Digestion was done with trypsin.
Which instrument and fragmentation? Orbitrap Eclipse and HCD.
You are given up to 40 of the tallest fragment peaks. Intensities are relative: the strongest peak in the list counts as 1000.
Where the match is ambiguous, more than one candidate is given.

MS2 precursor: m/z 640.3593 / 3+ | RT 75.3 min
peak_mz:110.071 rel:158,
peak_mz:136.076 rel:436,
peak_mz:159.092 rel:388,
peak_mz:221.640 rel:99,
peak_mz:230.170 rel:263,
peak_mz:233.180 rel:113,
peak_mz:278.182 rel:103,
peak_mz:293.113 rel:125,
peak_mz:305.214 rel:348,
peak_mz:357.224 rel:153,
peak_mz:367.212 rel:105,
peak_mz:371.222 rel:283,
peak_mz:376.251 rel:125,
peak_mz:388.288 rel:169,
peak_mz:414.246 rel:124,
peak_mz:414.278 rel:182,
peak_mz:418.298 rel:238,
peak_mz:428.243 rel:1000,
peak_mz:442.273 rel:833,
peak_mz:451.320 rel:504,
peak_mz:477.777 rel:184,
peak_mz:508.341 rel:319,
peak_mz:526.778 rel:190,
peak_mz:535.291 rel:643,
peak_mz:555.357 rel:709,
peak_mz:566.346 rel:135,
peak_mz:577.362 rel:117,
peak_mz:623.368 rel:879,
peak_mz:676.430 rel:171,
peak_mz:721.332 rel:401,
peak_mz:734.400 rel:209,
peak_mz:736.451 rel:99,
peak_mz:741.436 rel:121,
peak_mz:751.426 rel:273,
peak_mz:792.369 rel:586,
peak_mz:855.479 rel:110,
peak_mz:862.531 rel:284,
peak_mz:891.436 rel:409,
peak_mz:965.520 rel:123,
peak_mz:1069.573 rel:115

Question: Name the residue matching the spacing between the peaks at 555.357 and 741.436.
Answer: A residue mass of 186.079, that of tryptophan (W), matches the observed gap of 186.079.

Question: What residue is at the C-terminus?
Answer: Lysine, symbol K.

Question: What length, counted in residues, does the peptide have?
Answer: The peptide has 11 residues.

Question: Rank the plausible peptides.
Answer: (tmtpro)-HLWNVDVQGS(fo)K(tmtpro) (0.90)

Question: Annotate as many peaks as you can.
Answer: imm H (110.07), imm W (159.09), b1++ (221.64), b2++ (278.18), tag ion (305.21), y4-H2O++ (367.21), b3++ (371.22), a1 (414.28), b4++ (428.24), b1 (442.27), y1 (451.32), b5++ (477.78), b6-NH3++ (526.78), b6++ (535.29), b2 (555.36), y2 (566.35), y3 (623.37), y4-NH3 (734.40), b3 (741.44), y4 (751.43), b4 (855.48), y6 (965.52), b6 (1069.57)

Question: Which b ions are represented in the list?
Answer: b1, b2, b3, b4, b5 and b6.

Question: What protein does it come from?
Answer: Argininosuccinate lyase (Asl, Q91YI0), residues 33 to 43.